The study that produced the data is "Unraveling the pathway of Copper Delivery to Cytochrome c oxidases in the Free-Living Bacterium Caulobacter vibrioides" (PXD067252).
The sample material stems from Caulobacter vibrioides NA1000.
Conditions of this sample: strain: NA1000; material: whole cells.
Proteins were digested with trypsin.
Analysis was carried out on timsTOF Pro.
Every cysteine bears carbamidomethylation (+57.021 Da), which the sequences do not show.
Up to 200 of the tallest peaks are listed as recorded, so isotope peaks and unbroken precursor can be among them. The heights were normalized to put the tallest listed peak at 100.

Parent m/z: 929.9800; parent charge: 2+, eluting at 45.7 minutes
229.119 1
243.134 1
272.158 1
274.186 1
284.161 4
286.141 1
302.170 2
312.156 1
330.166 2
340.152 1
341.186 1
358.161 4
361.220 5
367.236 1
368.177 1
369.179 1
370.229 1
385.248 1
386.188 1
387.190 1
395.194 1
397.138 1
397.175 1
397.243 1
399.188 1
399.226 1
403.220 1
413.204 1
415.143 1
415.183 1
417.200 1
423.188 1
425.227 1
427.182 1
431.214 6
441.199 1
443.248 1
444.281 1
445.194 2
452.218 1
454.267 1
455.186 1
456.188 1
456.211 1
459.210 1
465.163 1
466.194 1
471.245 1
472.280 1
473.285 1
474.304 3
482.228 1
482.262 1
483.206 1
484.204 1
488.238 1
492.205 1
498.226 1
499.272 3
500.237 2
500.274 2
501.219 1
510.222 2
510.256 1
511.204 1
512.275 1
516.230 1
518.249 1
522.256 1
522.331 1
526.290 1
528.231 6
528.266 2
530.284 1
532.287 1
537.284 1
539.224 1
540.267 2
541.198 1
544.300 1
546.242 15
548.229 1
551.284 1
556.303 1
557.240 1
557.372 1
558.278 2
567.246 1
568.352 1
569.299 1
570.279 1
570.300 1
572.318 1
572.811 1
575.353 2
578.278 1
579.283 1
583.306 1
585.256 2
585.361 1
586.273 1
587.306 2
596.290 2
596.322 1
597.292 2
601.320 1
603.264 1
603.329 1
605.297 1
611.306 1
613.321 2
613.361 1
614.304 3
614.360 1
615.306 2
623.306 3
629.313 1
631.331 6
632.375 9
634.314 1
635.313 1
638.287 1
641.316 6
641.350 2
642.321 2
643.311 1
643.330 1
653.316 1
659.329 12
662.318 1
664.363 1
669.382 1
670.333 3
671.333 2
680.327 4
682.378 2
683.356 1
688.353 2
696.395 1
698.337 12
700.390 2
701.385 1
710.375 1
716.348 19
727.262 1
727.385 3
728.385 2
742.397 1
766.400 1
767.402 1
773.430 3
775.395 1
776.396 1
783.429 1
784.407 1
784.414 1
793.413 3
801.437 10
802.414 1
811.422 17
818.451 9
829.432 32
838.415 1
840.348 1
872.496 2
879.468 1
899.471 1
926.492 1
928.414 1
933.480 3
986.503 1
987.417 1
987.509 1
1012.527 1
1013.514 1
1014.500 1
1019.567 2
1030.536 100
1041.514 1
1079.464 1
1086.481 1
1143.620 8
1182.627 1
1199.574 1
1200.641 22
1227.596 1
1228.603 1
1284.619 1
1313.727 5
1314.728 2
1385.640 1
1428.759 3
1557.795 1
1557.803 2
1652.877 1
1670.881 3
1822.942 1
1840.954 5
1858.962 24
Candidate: TSLEDLGLPDWGTLSVR (prob. 99%)
Elemental formula: C82H131N21O28; Error: -1.0 ppm; Bond coverage: 15 of 16; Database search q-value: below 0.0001; Source protein: TonB-dependent receptor (CCNA_02910, A0A0H3CBS1); Position in protein: 818-834; Organism: Caulobacter vibrioides; Measured neutral mass: 1857.945 Da
Identified fragments: 229.119 internal-DL, 243.134 internal-LE, 274.186 y2, 284.161 b3-H2O, 286.141 internal-DLG, 302.170 b3, 312.156 internal-SLE-H2O, 330.166 internal-SLE, 340.152 internal-LED-H2O, 358.161 internal-LED, 361.220 y3, 399.226 internal-DLGL, 403.220 a4, 413.204 b4-H2O, 415.183 internal-EDLG, 431.214 b4, 445.194 internal-SLED, 456.188 internal-PDWG, 471.245 internal-LEDL, 474.304 y4, 518.249 a5, 528.231 b5-H2O, 546.242 b5, 557.240 internal-PDWGT, 572.318 y10++, 575.353 y5, 631.331 a6, 632.375 y6, 641.316 b6-H2O, 642.321 b6-H2O 13C, 643.330 b6-H2O 13C2, 659.329 b6, 688.353 a7, 698.337 b7-H2O, 716.348 b7, 801.437 a8, 811.422 b8-H2O, 818.451 y7, 829.432 b8, 879.468 y16++, 926.492 b9, 933.480 y8, 1012.527 y9-H2O, 1013.514 y9-NH3, 1030.536 y9, 1041.514 b10, 1143.620 y10, 1182.627 y11-H2O, 1200.641 y11, 1227.596 b11, 1228.603 b11 13C, 1284.619 b12, 1313.727 y12, 1314.728 y12 13C, 1428.759 y13, 1557.803 y14, 1652.877 y15-H2O, 1670.881 y15, 1858.962 p